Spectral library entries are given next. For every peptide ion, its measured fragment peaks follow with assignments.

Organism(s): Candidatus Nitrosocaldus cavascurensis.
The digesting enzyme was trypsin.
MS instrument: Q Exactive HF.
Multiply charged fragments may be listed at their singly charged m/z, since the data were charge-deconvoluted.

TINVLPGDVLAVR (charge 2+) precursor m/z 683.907
110.056, 16
120.687, 15
130.457, 15
134.465, 18
144.458, 15
151.855, 17
167.055, 31
170.250, 16
175.119, 35 <y1>
176.401, 17
186.123, 87 <internal NV-CO>
187.144, 213 <a2>
209.911, 84
211.626, 17
214.118, 109 <internal NV>
215.139, 82 <b2>
225.043, 27
239.095, 33
266.116, 15
270.232, 18
299.061, 29
303.876, 25
327.202, 61 <internal INV>
329.181, 280 <b3>
355.069, 109
359.028, 175
400.255, 89 <a4>
410.239, 47 <b4-H2O>
428.249, 176 <b4>
429.088, 151
454.267, 16
475.004, 18
482.259, 20 <internal PGDVL>
496.313, 26
515.714, 24
523.709, 16
557.376, 98 <y5>
601.524, 20
605.553, 18
671.968, 19
677.969, 19
698.567, 19
710.544, 17
781.419, 84
826.477, 1000 <y8>
881.487, 16
913.062, 19
939.560, 232 <y9>
1038.632, 40 <y10>
1152.670, 75 <y11>
Confidence: 99%